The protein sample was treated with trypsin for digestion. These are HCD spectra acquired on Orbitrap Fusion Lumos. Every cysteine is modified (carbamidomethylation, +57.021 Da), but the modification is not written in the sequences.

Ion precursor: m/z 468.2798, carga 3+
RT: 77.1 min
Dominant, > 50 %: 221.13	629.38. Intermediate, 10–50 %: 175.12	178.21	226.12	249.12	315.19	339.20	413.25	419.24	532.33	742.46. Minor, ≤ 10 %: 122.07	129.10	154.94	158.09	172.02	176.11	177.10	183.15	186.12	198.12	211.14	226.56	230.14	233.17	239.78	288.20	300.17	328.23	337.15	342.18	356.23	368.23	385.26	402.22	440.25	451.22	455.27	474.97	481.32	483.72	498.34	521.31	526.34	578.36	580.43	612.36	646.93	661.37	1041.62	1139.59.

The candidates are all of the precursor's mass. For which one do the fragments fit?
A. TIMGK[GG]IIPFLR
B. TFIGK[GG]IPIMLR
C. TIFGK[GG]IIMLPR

(B)

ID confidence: high
Labelled peaks: y1-NH3 (158.09), y1 (175.12), int(IP-CO) (183.15), int(IP) (211.14), a2 (221.13), b2 (249.12), y2 (288.20), int(GK[GG]) (300.17), y5++ (315.19), int(K[GG]I-CO) (328.23), int(PIM) (342.18), int(K[GG]I) (356.23), y3-NH3 (402.22), int(IGK[GG]) (413.25), y3 (419.24), y8++ (521.31), int(IGK[GG]I) (526.34), y4 (532.33), y5-NH3 (612.36), y5 (629.38), b5 (661.37), y6 (742.46), y8 (1041.62)